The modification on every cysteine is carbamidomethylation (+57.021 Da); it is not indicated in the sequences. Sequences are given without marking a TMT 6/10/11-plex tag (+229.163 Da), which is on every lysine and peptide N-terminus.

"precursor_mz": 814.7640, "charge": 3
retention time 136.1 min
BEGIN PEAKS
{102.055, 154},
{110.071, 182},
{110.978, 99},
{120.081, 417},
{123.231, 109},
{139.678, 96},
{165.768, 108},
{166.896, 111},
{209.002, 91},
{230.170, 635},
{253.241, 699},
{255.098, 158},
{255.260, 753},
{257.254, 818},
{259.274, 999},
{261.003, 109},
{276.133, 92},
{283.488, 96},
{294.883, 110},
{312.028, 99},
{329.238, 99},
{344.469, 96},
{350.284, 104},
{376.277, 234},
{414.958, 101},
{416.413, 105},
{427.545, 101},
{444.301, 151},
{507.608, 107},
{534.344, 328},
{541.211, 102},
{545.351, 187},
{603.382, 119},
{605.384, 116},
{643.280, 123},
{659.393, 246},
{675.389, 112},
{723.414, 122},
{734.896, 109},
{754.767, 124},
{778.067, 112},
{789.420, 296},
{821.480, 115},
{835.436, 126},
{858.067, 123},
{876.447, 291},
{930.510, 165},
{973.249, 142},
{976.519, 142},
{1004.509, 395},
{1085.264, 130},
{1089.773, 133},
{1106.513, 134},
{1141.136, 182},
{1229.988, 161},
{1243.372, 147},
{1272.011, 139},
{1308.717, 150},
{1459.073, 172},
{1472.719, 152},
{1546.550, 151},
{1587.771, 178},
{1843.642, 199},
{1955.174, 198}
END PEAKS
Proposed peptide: TITEDSQFQTELTNAGTK [strong, 90%]
Calculated monoisotopic mass: 2441.2691 Da | Cleavages seen: 8 of 17 | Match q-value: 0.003 | Source protein: Thioredoxin-like protein 1 (MGAL_10B070038, A0A8B6BNP8) | Protein positions: 5-22 | Species: Mytilus galloprovincialis | Observed mass: 2441.270 Da
Identified fragments:
E immonium 102.055
F immonium 120.081
intact tag 230.170
y1 376.277
b2 444.301
y3 534.344
b3 545.351
y4 605.384
b5 789.420
b6 876.447
a7 976.519
b7 1004.509

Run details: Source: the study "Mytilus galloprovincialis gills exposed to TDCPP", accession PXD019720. Taxon: Mytilus galloprovincialis. Sample details: run type: fraction series; material: gills; mixed conditions: control, solvent control (acetone) and TDCPP 10 µg/L at 7 and 28 days; extract: high pH reversed-phase peptide fraction; fraction: fraction 4. Proteins were subjected to digestion with trypsin. Instrument: LTQ Orbitrap Elite.